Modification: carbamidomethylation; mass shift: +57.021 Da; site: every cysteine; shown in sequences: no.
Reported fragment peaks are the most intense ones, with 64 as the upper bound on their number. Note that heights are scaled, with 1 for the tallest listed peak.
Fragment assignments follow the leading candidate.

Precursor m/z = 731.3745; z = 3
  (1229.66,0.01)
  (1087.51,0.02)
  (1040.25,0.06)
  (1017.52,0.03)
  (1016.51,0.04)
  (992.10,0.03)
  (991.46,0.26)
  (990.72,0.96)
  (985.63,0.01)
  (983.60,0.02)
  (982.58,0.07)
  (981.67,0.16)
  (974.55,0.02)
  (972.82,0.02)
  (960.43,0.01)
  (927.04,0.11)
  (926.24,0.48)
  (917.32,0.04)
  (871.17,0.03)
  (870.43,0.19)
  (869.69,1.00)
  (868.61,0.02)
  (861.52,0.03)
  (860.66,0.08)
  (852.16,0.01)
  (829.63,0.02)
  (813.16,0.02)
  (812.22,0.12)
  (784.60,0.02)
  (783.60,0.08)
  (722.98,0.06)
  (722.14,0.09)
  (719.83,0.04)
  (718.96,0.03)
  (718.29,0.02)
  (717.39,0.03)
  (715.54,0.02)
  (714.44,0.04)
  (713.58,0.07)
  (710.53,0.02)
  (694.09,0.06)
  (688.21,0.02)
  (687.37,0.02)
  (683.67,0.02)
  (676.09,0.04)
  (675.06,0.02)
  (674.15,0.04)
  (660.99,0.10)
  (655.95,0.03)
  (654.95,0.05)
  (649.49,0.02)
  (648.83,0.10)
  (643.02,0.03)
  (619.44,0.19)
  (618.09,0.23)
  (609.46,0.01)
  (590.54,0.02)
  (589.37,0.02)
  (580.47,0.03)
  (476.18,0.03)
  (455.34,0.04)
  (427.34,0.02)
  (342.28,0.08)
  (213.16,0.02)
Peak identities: b2 at 213.16 | b3 at 342.28 | b4 at 455.34 | y17^3 at 618.09 | y11^2 or b12-H2O^2 at 619.44 | y18^3 at 660.99 | y12^2 at 676.09 | y14^2 at 783.60 | y15^2 at 812.22 | y16^2 at 869.69 | y17^2 at 926.24 | y18^2 at 990.72 | y19^2 at 1040.25
Rank 1: IVEIN(+0.98)GTNIGNENHQQVVGR
Probability: 45%
Not ruled out: IVEINGTN(+0.98)IGNENHQQVVGR [10%]; IVEINGTNIGNENHQQ(+0.98)VVGR [10%]; IVEINGTNIGNENHQ(+0.98)QVVGR [10%]
Localization is not certain.
Precursor neutral mass: 2191.102 Da

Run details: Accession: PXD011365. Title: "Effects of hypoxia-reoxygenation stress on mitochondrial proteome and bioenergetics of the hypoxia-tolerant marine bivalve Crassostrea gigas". The sample was sourced from Magallana gigas. Sample details: material: gill mitochondria; extract: phosphoprotein-enriched mitochondrial proteins. Peptides were produced with trypsin as the protease. The fragment scans are low resolution (about ±0.5 m/z).